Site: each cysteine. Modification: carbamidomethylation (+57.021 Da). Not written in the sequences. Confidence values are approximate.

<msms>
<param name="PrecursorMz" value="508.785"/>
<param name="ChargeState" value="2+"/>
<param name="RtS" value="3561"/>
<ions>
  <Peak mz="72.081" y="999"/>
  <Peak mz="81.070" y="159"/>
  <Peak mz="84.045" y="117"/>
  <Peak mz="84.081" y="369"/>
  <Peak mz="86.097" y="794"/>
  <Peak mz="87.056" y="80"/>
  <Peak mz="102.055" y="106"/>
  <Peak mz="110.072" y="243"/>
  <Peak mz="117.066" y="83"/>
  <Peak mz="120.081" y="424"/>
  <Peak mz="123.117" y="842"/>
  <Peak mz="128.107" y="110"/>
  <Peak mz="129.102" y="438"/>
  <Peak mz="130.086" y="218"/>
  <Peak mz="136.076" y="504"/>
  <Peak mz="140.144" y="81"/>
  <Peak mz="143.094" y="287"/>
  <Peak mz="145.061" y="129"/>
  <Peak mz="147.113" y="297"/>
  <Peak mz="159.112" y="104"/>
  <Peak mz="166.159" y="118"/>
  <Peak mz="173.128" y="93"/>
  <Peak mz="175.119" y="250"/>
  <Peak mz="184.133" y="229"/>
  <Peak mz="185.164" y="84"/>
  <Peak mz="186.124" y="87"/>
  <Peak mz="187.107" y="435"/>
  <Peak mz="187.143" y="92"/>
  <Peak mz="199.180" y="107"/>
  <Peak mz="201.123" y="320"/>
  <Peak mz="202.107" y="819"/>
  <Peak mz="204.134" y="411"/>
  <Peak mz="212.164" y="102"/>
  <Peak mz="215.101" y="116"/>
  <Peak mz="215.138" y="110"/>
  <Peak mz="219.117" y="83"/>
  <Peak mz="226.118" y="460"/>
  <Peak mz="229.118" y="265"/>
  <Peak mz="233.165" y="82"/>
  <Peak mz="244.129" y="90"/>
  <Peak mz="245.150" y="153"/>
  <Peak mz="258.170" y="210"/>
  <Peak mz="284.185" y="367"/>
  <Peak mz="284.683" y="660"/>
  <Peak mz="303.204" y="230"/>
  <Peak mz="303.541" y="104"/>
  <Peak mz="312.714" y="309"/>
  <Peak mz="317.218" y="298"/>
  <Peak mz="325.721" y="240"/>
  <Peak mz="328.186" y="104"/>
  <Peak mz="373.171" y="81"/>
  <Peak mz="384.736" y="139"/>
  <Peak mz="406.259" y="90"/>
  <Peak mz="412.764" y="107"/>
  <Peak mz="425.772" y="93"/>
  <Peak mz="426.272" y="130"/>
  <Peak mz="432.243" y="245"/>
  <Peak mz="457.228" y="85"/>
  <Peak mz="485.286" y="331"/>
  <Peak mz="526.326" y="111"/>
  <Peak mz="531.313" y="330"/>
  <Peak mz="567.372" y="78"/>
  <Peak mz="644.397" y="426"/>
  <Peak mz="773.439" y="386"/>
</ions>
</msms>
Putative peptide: GSVELVDIGK
Reliability: 0.99
Mods: none; Bond coverage: 8 of 9; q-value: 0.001; Protein: Cytosolic non-specific dipeptidase (Cndp2, Q9D1A2); Residues: 57-66; Protein's organism: Mus musculus; Neutral mass: 1015.555 Da; Peptide ends: one end was not made by the enzyme
Assignments: imm(V) (72.081); imm(E-H2O) (84.045); imm(K-NH3) (84.081); imm(L/I) (86.097); imm(E) (102.055); a2 (117.066); y1-H2O (129.102); y1-NH3 (130.086); b2 (145.061); y1 (147.113); y2-H2O (186.124); y2-NH3 (187.107); y2 (204.134); b3-H2O (226.118); b3 (244.129); y3 (317.218); int. LVD (328.186); b4 (373.171); y4 (432.243); int. ELVD (457.228); y5 (531.313); y6 (644.397); y7 (773.439)

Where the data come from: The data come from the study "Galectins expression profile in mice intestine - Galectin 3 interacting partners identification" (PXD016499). Material from Mus musculus was analysed. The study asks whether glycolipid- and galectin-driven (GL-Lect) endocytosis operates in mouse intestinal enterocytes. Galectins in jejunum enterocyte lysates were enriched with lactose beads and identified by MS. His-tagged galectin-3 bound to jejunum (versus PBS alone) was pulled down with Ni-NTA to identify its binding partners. The sample: strain: C57BL/6; material: jejunum enterocytes. The protease used was trypsin. Acquired with HCD fragmentation.